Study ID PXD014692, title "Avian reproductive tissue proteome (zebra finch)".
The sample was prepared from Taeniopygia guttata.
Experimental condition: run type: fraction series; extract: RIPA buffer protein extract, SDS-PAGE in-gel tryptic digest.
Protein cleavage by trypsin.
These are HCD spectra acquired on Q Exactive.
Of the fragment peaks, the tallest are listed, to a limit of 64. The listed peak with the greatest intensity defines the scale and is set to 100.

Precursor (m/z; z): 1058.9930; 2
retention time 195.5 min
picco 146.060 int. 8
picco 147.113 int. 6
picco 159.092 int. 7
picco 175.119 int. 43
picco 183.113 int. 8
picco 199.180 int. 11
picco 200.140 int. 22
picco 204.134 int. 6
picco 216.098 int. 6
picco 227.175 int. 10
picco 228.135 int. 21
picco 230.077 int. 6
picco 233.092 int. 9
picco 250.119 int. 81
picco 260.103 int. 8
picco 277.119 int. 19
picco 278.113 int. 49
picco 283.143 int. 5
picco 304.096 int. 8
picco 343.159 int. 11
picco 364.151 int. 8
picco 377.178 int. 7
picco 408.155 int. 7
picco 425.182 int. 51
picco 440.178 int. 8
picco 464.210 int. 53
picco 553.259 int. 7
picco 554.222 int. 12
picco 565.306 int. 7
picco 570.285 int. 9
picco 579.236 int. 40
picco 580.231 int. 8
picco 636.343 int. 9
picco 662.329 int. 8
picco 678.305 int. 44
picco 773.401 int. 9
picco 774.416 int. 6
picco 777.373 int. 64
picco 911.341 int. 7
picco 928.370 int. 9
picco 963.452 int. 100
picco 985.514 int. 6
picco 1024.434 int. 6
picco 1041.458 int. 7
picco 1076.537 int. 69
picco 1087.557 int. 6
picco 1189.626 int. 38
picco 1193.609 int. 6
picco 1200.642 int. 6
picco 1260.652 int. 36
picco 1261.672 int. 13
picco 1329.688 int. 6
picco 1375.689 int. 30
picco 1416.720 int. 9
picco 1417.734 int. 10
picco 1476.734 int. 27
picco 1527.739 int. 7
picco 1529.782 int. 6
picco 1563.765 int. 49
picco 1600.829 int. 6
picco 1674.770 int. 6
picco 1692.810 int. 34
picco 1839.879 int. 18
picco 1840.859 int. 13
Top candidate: NYFESTDALLWVVDSSDR
Confidence in the match: firm
Theoretical neutral mass: 2115.9749 Da
Precursor error: -1.6 ppm
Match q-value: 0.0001
Measured neutral mass: 2115.971 Da
Ion assignments:
m/z 159.092: imm(W)
m/z 175.119: y1
m/z 199.180: int LL-28
m/z 227.175: int LL
m/z 250.119: a2
m/z 260.103: b2-18
m/z 277.119: int FE
m/z 278.113: b2
m/z 364.151: int FES
m/z 377.178: y3
m/z 408.155: b3-17
m/z 425.182: b3
m/z 440.178: int YFE
m/z 464.210: y4
m/z 554.222: b4
m/z 579.236: y5
m/z 678.305: y6
m/z 777.373: y7
m/z 911.341: b8-17
m/z 928.370: b8
m/z 963.452: y8
m/z 1024.434: b9-17
m/z 1041.458: b9
m/z 1076.537: y9
m/z 1189.626: y10
m/z 1260.652: y11
m/z 1375.689: y12
m/z 1476.734: y13
m/z 1563.765: y14
m/z 1692.810: y15
m/z 1839.879: y16